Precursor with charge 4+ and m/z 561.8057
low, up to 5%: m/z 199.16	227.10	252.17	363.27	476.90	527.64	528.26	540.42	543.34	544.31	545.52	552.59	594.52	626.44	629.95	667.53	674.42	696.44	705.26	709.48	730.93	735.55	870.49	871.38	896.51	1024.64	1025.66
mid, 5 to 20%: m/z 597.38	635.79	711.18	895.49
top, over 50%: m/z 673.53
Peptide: ILLDESIHGVFTGLDAQHLR[Label:13C(6)15N(4)] 0.80
Fragment ions:
- y_18+++, 673.53
- y_19+++, 711.18
- y_17+++, 635.79
- y_16++, 895.49
- y_16+++, 597.38
- b_2, 227.10
- a_2, 199.16

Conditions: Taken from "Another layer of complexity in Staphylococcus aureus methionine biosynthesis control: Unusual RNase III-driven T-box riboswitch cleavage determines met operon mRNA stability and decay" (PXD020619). The specimen is from Staphylococcus aureus subsp. aureus str. Newman. Sample details: strain: Newman; material: cells; medium: chemically defined medium without methionine; treatment: methionine addition after methionine deprivation; dose: 10 mM methionine. Proteins were proteolysed with trypsin. Fragments were measured at unit resolution, so match them within 0.5 m/z.